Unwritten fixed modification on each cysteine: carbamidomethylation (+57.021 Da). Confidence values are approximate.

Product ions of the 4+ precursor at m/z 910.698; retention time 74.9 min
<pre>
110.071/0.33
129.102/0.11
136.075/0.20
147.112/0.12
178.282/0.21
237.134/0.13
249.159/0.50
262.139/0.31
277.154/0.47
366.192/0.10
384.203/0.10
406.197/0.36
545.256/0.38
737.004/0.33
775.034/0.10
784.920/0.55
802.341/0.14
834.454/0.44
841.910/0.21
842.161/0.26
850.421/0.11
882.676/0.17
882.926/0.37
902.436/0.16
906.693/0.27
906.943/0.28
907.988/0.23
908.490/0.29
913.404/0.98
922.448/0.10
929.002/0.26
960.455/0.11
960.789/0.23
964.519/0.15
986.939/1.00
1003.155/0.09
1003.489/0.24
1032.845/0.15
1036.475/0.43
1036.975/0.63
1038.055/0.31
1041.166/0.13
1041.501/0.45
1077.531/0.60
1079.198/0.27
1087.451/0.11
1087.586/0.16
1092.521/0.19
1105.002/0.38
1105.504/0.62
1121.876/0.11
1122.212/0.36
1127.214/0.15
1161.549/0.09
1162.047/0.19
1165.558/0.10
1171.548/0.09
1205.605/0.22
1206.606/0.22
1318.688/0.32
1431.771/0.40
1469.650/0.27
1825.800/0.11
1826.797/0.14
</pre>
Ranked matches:
1. LYELNKDSELLIHVFPCVPERPGMPCPGEDK | near certain
Modified residues: only the fixed ones; Elemental formula: C161H251N41O49S3; Calculated monoisotopic mass: 3638.7571 Da; Intensity explained: 74%; Backbone bonds with an ion: 18 of 30; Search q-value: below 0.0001; From protein: Protein kinase C iota type (PRKCI, P41743); Location: 92-122; Species: Homo sapiens; Precursor neutral mass: 3638.763 Da
What each peak is:
* 110.071 = H immonium
* 129.102 = y1-H2O
* 136.075 = Y immonium
* 147.112 = y1
* 237.134 = internal HV
* 249.159 = a2
* 262.139 = y2
* 277.154 = b2
* 384.203 = internal HVF
* 406.197 = b3
* 545.256 = y5
* 737.004 = y19(3+)
* 784.920 = b13(2+)
* 802.341 = y7
* 834.454 = b14(2+)
* 907.988 = b15(2+)
* 908.490 = b15(2+)+i
* 913.404 = y16(2+)
* 960.455 = y25(3+)
* 960.789 = y25(3+)+i
* 986.939 = y17(2+)
* 1003.155 = y26(3+)
* 1003.489 = y26(3+)+i
* 1036.475 = y18(2+)
* 1036.975 = y18(2+)+i
* 1041.166 = y27(3+)
* 1041.501 = y27(3+)+i
* 1087.451 = y10
* 1092.521 = b9
* 1105.002 = y19(2+)
* 1105.504 = y19(2+)+i
* 1121.876 = y29(3+)
* 1122.212 = y29(3+)+i
* 1161.549 = y20(2+)
* 1162.047 = y20(2+)+i
* 1205.605 = b10
* 1206.606 = b10+i
* 1318.688 = b11
* 1431.771 = b12
* 1469.650 = y13
* 1825.800 = y16
* 1826.797 = y16+i

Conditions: The sample was sourced from Homo sapiens. Recorded for this sample: strain: U2OS; material: cells; genotype: overexpression of TMEM55B-GFP; extract: GFP immunoprecipitation, gel bands. The protein sample was treated with trypsin for digestion. Instrument: Orbitrap Fusion Lumos; fragmentation: HCD.